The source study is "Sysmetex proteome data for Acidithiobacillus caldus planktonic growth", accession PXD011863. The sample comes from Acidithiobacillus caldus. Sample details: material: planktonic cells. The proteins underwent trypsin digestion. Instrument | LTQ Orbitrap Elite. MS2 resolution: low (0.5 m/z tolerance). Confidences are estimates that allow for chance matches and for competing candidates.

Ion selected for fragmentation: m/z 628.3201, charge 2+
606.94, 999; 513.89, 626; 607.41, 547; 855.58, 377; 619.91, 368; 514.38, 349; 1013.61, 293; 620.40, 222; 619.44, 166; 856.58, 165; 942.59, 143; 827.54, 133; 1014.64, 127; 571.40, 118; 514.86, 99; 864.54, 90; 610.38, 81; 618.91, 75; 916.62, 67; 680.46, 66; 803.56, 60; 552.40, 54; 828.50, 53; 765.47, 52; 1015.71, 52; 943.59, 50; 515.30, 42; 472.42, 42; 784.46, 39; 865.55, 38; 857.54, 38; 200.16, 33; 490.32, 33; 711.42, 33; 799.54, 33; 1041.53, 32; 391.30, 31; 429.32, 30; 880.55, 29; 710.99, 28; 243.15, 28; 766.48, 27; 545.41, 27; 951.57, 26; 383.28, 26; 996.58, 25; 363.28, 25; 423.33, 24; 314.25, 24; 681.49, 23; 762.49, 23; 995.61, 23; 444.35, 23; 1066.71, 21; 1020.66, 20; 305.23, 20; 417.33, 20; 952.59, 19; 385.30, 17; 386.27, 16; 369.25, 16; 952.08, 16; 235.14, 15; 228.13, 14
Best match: [Carbamyl]-AKADFQEYLK [0.80]
Fragment matches: b_2 (243.15), b_3 (314.25), y_3 (423.33), b_4 (429.32), y_4 (552.40), y_9++ (571.40), prec-H2O++ (619.44), y_5 (680.46), y_5 isotope (681.49), y_6 (827.54), y_6 isotope (828.50), y_7 (942.59), y_7 isotope (943.59), y_8-H2O (995.61), y_8 (1013.61), y_8 isotope (1014.64)